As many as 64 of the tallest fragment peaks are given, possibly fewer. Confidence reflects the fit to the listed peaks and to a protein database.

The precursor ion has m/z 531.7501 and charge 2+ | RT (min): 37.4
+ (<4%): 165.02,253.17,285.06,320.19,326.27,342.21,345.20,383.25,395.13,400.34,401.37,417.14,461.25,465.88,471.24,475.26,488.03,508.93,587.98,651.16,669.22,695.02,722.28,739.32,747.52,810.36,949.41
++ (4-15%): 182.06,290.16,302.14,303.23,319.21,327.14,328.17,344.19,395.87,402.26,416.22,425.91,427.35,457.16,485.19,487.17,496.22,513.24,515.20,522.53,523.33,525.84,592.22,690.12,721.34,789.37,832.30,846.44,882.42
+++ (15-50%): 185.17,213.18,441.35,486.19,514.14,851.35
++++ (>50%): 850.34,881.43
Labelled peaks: 182.06 -> y1+ | 185.17 -> a2+ | 213.18 -> b2+ | 253.17 -> y2+ | 342.21 -> b3+ | 441.35 -> b8++ | 461.25 -> y4+ | 471.24 -> b4+ | 475.26 -> y8++ | 522.53 -> precursor-H2O++ | 592.22 -> y5+ | 721.34 -> y6+ | 722.28 -> y6+ iso1 | 739.32 -> b6+ | 810.36 -> b7+ | 832.30 -> y7-H2O+ | 850.34 -> y7+ | 851.35 -> y7+ iso1 | 881.43 -> b8+ | 882.42 -> b8+ iso1 | 949.41 -> y8+
Candidates:
  LVEEMHAAY, confident, 99%
Modified residues: none
Formula: C47H71N11O15S
Calculated monoisotopic mass: 1061.4852 Da
Precursor error: +0.4 ppm
Share of listed intensity explained: 57%
Cleavages seen: 8 of 8
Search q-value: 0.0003
Observed mass: 1061.486 Da

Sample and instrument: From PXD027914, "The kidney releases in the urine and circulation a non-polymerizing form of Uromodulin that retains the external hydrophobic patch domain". The sample was prepared from Homo sapiens. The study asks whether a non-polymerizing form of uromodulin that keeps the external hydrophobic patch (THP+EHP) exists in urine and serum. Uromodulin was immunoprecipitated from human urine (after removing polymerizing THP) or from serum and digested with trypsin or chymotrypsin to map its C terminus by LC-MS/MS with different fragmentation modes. Experimental condition: method: Orbitrap Fusion Lumos, chymotrypsin digest, CID. Proteins were digested with chymotrypsin. Method used for fragmentation: CID. MS2 resolution: low (0.5 m/z tolerance).